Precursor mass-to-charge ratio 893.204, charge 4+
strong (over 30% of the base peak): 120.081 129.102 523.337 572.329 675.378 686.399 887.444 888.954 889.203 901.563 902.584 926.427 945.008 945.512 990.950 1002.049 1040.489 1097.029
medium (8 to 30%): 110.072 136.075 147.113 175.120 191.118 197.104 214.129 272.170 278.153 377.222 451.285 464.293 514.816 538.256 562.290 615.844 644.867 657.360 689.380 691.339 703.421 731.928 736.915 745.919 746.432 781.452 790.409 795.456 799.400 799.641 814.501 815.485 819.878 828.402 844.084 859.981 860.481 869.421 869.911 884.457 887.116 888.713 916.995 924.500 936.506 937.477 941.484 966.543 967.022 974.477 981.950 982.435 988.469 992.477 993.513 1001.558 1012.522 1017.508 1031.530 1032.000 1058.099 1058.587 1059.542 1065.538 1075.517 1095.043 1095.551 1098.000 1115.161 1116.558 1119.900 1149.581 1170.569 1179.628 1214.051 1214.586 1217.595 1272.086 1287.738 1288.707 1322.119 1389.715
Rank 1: GRPVIYKLTDSFLVENVEEGCAHAIHNAEVMK
Assignment confidence: 0.50
Not ruled out: GRPVIYKLTDSFLVENVEEGCAHALHNAEVMK [0.50]
Neutral mass: 3568.787 Da
Peak labels (best match):
1040.489,y19++
990.950,y18++
129.102,y1-H2O
1097.029,y20++
686.399,b6
120.081,F immonium
523.337,b5
926.427,y17++
889.203,parent-NH3++++ isotope
888.954,parent-NH3++++
572.329,b10++
689.380,b12++
745.919,b13++
828.402,y7
795.456,b14++
1170.569,y21++
464.293,b8++
1012.522,y9
814.501,b7
819.878,y15++
136.075,Y immonium
278.153,y2
214.129,b2
941.484,y8
860.481,b15++ isotope
888.713,parent-H2O++++
869.421,y16++
982.435,y18-NH3++
110.072,H immonium
966.543,b17++
916.995,b16++
514.816,b9++
147.113,y1
377.222,y3
272.170,b7+++
736.915,b13-H2O++
691.339,y6
615.844,b11++
859.981,b15++
1149.581,y10
197.104,b2-NH3
981.950,y18-H2O++
1322.119,y24++

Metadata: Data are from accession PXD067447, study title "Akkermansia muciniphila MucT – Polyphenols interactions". Sample: Akkermansia muciniphila ATCC BAA-835. Conditions of this sample: strain: MucT (ATCC BAA-835); material: cells; medium: basal medium; treatment: vehicle control; time: 12 h. The peptides come from proteins digested with trypsin. Data were collected with HCD fragmentation on Orbitrap Exploris 480.